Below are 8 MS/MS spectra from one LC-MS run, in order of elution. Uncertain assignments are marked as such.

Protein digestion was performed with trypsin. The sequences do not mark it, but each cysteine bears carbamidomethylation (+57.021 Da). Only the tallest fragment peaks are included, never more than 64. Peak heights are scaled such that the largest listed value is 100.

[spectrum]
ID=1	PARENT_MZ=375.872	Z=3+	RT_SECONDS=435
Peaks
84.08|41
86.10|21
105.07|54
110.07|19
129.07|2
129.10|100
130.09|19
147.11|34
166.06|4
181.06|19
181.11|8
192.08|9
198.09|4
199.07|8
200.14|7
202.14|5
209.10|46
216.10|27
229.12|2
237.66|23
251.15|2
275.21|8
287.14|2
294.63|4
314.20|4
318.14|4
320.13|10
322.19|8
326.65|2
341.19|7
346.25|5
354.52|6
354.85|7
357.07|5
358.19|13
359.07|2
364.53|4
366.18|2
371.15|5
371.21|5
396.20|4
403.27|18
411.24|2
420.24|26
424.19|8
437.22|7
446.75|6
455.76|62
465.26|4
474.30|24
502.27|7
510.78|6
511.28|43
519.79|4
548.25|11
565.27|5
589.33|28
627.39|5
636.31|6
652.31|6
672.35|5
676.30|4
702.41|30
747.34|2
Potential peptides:
* SQAHIDAGAKK, 65%
* SQAHLDAGAKK, 30%
Annotated peaks under the best match:
| m/z | ion |
|---|---|
| 147.11 | y(1) +K |
| 275.21 | y(2) +K |
| 346.25 | y(3) +A |
| 403.27 | y(4) +G |
| 202.14 | y(4)²⁺ |
| 474.30 | y(5) +A |
| 237.66 | y(5)²⁺ |
| 589.33 | y(6) +D |
| 702.41 | y(7) +I |
| 420.24 | y(8)²⁺ +H |
| 455.76 | y(9)²⁺ +A |
| 519.79 | y(10)²⁺ +Q |
| 216.10 | b(2) +SQ |
| 287.14 | b(3) +A |
| 424.19 | b(4) +H |
| 652.31 | b(6) +ID |
| 326.65 | b(6)²⁺ |
| 129.10 | y(1)-H2O |
| 130.09 | y(1)-NH3 |
| 411.24 | y(8)-H2O²⁺ |
| 446.75 | y(9)-H2O²⁺ |
| 510.78 | y(10)-H2O²⁺ |
| 511.28 | y(10)-NH3²⁺ |
| 198.09 | b(2)-H2O |
| 199.07 | b(2)-NH3 |
| 318.14 | b(6)-NH3²⁺ |
| 396.20 | a(4) |
| 129.07 | internal-AG |
| 181.11 | internal-AH-CO |
| 200.14 | internal-AK |
| 209.10 | internal-AH |
| 229.12 | internal-ID |
| 251.15 | internal-HI |
| 322.19 | internal-AHI |
| 366.18 | internal-HID |
| 437.22 | internal-AHID |
| 84.08 | imm(K-NH3) |
| 86.10 | imm(L/I) |
| 110.07 | imm(H) |

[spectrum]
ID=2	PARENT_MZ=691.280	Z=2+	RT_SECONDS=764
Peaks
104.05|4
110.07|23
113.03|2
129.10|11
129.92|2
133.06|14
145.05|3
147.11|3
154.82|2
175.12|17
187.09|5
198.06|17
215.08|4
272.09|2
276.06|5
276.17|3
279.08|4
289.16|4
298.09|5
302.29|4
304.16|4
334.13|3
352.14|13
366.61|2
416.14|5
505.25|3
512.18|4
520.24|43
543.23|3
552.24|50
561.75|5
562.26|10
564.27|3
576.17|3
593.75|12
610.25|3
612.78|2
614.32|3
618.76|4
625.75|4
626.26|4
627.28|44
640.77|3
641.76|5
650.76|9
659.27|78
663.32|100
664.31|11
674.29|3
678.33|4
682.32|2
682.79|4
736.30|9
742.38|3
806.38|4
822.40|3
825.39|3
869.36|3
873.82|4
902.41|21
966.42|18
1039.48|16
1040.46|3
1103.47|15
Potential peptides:
* MM(+15.99)HCQNM(+15.99)LER, 85%
* M(+15.99)MHCQNM(+15.99)LER, 15%
Residues the ladder does not order: M7-L8
Annotated peaks under the best match:
| m/z | ion |
|---|---|
| 175.12 | y(1) +R |
| 304.16 | y(2) +E |
| 564.27 | y(4) +M(+15.99)L |
| 678.33 | y(5) +N |
| 806.38 | y(6) +Q |
| 966.42 | y(7) +C |
| 1103.47 | y(8) +H |
| 552.24 | y(8)²⁺ |
| 625.75 | y(9)²⁺ +M(+15.99) |
| 279.08 | b(2) +MM(+15.99) |
| 416.14 | b(3) +H |
| 576.17 | b(4) +C |
| 614.32 | y(5)-CH4SO |
| 742.38 | y(6)-CH4SO |
| 902.41 | y(7)-CH4SO |
| 1039.48 | y(8)-CH4SO |
| 520.24 | y(8)-CH4SO²⁺ |
| 543.23 | y(8)-H2O²⁺ |
| 215.08 | b(2)-CH4SO |
| 352.14 | b(3)-CH4SO |
| 512.18 | b(4)-CH4SO |
| 659.27 | parent-CH4SO²⁺ |
| 104.05 | imm(M) |
| 110.07 | imm(H) |
| 626.26 | y(9)²⁺ iso1 |

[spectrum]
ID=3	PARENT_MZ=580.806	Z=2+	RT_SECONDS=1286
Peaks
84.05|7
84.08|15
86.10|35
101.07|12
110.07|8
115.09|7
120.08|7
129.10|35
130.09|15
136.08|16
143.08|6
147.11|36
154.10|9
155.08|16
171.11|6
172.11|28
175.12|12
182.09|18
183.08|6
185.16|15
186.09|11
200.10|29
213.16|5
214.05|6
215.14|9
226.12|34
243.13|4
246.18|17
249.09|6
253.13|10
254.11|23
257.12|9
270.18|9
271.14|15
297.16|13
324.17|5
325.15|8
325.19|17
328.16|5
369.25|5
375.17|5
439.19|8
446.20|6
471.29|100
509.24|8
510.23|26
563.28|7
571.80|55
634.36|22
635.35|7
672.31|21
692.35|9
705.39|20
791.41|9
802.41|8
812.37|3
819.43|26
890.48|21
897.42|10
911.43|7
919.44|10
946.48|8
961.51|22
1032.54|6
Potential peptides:
* QAAANAYPQVK, 99%
Residues the ladder does not order: P8-Q9
Annotated peaks:
| m/z | ion |
|---|---|
| 147.11 | y(1) +K |
| 246.18 | y(2) +V |
| 471.29 | y(4) +PQ |
| 634.36 | y(5) +Y |
| 705.39 | y(6) +A |
| 819.43 | y(7) +N |
| 890.48 | y(8) +A |
| 961.51 | y(9) +A |
| 1032.54 | y(10) +A |
| 200.10 | b(2) +QA |
| 271.14 | b(3) +A |
| 129.10 | y(1)-H2O |
| 130.09 | y(1)-NH3 |
| 802.41 | y(7)-NH3 |
| 182.09 | b(2)-H2O |
| 183.08 | b(2)-NH3 |
| 253.13 | b(3)-H2O |
| 254.11 | b(3)-NH3 |
| 324.17 | b(4)-H2O |
| 325.15 | b(4)-NH3 |
| 439.19 | b(5)-NH3 |
| 509.24 | b(6)-H2O |
| 510.23 | b(6)-NH3 |
| 672.31 | b(7)-H2O |
| 897.42 | b(9)-H2O |
| 101.07 | a(1) |
| 172.11 | a(2) |
| 571.80 | parent-H2O²⁺ |
| 115.09 | internal-AA-CO |
| 143.08 | internal-AA |
| 186.09 | internal-AN |
| 226.12 | internal-PQ |
| 257.12 | internal-AAN |
| 325.19 | internal-PQV |
| 328.16 | internal-AAAN |
| 446.20 | internal-NAYP |
| 84.05 | imm(Q-NH3) |
| 84.08 | imm(K-NH3) |
| 136.08 | imm(Y) |

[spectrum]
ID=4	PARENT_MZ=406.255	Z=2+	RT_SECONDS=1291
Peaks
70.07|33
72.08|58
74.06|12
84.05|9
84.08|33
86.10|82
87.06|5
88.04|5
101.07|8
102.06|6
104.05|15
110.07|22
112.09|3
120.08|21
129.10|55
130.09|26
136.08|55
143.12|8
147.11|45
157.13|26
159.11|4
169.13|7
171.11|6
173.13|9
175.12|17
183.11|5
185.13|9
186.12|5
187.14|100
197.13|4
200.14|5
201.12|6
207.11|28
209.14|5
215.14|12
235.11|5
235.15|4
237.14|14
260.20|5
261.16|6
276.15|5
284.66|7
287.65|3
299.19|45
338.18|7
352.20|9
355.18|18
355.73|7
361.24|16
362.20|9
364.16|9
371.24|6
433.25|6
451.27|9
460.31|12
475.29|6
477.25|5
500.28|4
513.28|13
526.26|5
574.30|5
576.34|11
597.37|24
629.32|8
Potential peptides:
* TIHVTLK, 99%
Residues the ladder does not order: none
Annotated peaks:
| m/z | ion |
|---|---|
| 147.11 | y(1) +K |
| 260.20 | y(2) +L |
| 361.24 | y(3) +T |
| 460.31 | y(4) +V |
| 597.37 | y(5) +H |
| 299.19 | y(5)²⁺ |
| 355.73 | y(6)²⁺ +I |
| 215.14 | b(2) +TI |
| 352.20 | b(3) +H |
| 451.27 | b(4) +V |
| 129.10 | y(1)-H2O |
| 130.09 | y(1)-NH3 |
| 197.13 | b(2)-H2O |
| 433.25 | b(4)-H2O |
| 74.06 | a(1) |
| 187.14 | a(2) |
| 173.13 | internal-VT-CO |
| 183.11 | internal-VT-H2O |
| 201.12 | internal-VT |
| 209.14 | internal-HV-CO |
| 237.14 | internal-HV |
| 338.18 | internal-HVT |
| 72.08 | imm(V) |
| 84.08 | imm(K-NH3) |
| 86.10 | imm(L/I) |
| 110.07 | imm(H) |

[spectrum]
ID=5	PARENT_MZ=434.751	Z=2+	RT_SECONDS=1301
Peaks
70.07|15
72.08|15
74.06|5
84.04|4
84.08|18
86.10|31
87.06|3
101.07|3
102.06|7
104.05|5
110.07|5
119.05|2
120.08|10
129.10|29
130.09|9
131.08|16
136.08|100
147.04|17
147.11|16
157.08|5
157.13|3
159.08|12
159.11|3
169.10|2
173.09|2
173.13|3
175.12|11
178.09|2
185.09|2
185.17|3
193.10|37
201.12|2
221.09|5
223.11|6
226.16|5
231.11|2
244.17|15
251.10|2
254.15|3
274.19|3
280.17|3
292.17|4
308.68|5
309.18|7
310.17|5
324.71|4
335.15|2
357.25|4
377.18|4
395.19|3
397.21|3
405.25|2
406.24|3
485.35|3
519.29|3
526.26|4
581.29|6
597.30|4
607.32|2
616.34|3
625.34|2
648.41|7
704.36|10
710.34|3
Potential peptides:
* GYYKLPK, 99%
Residues the ladder does not order: none
Annotated peaks:
| m/z | ion |
|---|---|
| 147.11 | y(1) +K |
| 244.17 | y(2) +P |
| 357.25 | y(3) +L |
| 485.35 | y(4) +K |
| 648.41 | y(5) +Y |
| 324.71 | y(5)²⁺ |
| 406.24 | y(6)²⁺ +Y |
| 221.09 | b(2) +GY |
| 625.34 | b(5) +YKL |
| 129.10 | y(1)-H2O |
| 130.09 | y(1)-NH3 |
| 226.16 | y(2)-H2O |
| 607.32 | b(5)-H2O |
| 193.10 | a(2) |
| 292.17 | internal-YK |
| 405.25 | internal-YKL |
| 70.07 | imm(P) |
| 84.08 | imm(K-NH3) |
| 86.10 | imm(L/I) |
| 136.08 | imm(Y) |

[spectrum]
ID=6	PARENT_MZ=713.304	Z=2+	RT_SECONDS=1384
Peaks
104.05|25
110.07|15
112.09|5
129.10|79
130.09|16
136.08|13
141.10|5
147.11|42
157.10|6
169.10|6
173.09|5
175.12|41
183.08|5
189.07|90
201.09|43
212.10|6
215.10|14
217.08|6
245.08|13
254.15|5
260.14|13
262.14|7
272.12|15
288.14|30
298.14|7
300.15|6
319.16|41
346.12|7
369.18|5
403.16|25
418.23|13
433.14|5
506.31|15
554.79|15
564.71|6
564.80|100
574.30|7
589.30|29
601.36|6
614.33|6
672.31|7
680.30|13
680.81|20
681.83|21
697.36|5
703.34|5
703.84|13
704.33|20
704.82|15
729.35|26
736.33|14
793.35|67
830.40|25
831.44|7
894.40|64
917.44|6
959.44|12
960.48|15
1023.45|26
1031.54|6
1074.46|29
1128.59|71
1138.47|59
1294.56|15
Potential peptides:
* MGVDETGM(+15.99)GNVGDK, 99%
Residues the ladder does not order: G9-N10
Annotated peaks:
| m/z | ion |
|---|---|
| 147.11 | y(1) +K |
| 262.14 | y(2) +D |
| 319.16 | y(3) +G |
| 418.23 | y(4) +V |
| 589.30 | y(6) +GN |
| 736.33 | y(7) +M(+15.99) |
| 793.35 | y(8) +G |
| 894.40 | y(9) +T |
| 1023.45 | y(10) +E |
| 1138.47 | y(11) +D |
| 1294.56 | y(13) +GV |
| 189.07 | b(2) +MG |
| 288.14 | b(3) +V |
| 403.16 | b(4) +D |
| 129.10 | y(1)-H2O |
| 130.09 | y(1)-NH3 |
| 729.35 | y(8)-CH4SO |
| 830.40 | y(9)-CH4SO |
| 959.44 | y(10)-CH4SO |
| 1074.46 | y(11)-CH4SO |
| 260.14 | a(3) |
| 157.10 | internal-GV |
| 215.10 | internal-VD |
| 217.08 | internal-DE-CO |
| 245.08 | internal-DE |
| 272.12 | internal-GVD |
| 346.12 | internal-DET |
| 104.05 | imm(M) |

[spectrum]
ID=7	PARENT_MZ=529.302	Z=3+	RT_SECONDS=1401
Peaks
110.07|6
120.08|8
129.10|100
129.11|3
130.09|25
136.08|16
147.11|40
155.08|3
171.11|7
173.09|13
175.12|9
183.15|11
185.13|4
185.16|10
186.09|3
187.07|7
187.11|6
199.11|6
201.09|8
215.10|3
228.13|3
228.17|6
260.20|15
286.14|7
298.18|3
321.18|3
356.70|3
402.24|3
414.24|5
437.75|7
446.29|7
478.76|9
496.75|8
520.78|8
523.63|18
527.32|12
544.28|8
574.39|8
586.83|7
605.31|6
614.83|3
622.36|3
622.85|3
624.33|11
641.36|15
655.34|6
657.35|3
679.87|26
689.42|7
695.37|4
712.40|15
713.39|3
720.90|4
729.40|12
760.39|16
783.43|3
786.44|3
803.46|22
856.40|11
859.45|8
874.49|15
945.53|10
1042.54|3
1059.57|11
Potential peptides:
* KVDALNAANDKSVIK, 99%
Residues the ladder does not order: S12-V13
Annotated peaks:
| m/z | ion |
|---|---|
| 147.11 | y(1) +K |
| 260.20 | y(2) +I |
| 446.29 | y(4) +SV |
| 574.39 | y(5) +K |
| 689.42 | y(6) +D |
| 803.46 | y(7) +N |
| 402.24 | y(7)²⁺ |
| 874.49 | y(8) +A |
| 437.75 | y(8)²⁺ |
| 945.53 | y(9) +A |
| 1059.57 | y(10) +N |
| 586.83 | y(11)²⁺ +L |
| 622.36 | y(12)²⁺ +A |
| 679.87 | y(13)²⁺ +D |
| 729.40 | y(14)²⁺ +V |
| 228.17 | b(2) +KV |
| 414.24 | b(4) +DA |
| 527.32 | b(5) +L |
| 641.36 | b(6) +N |
| 321.18 | b(6)²⁺ |
| 712.40 | b(7) +A |
| 356.70 | b(7)²⁺ |
| 783.43 | b(8) +A |
| 129.10 | y(1)-H2O |
| 130.09 | y(1)-NH3 |
| 786.44 | y(7)-NH3 |
| 1042.54 | y(10)-NH3 |
| 720.90 | y(14)-NH3²⁺ |
| 199.11 | b(4)-NH3²⁺ |
| 624.33 | b(6)-NH3 |
| 695.37 | b(7)-NH3 |
| 605.31 | b(12)-H2O²⁺ |
| 655.34 | b(13)-NH3²⁺ |
| 523.63 | parent-NH3³⁺ |
| 185.13 | internal-AL |
| 186.09 | internal-NA |
| 187.07 | internal-DA |
| 187.11 | internal-SV |
| 215.10 | internal-VD |
| 228.13 | internal-LN |
| 286.14 | internal-VDA |
| 622.85 | y(12)²⁺ iso1 |

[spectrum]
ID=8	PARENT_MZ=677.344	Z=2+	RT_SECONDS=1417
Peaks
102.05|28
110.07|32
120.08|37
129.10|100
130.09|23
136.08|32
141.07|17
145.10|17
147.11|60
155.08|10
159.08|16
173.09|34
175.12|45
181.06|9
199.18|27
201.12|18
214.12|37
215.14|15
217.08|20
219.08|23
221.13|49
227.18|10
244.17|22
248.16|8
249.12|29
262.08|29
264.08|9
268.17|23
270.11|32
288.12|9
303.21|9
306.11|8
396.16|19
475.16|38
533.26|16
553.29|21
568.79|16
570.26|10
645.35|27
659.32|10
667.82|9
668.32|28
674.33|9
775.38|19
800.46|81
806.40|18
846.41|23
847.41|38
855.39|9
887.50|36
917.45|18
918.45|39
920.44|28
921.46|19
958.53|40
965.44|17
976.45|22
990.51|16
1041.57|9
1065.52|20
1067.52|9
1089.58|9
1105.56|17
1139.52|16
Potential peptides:
* TFM(+15.99)ASPATIDRK, 99%
Residues the ladder does not order: T1-F2, P6-D10
Annotated peaks:
| m/z | ion |
|---|---|
| 147.11 | y(1) +K |
| 303.21 | y(2) +R |
| 800.46 | y(7) |
| 887.50 | y(8) +S |
| 958.53 | y(9) +A |
| 1105.56 | y(10) +M(+15.99) |
| 553.29 | y(10)²⁺ |
| 249.12 | b(2) +TF |
| 396.16 | b(3) +M(+15.99) |
| 129.10 | y(1)-H2O |
| 130.09 | y(1)-NH3 |
| 1041.57 | y(10)-CH4SO |
| 918.45 | b(9)-H2O |
| 221.13 | a(2) |
| 645.35 | parent-CH4SO²⁺ |
| 306.11 | internal-M(+15.99)AS |
| 120.08 | imm(F) |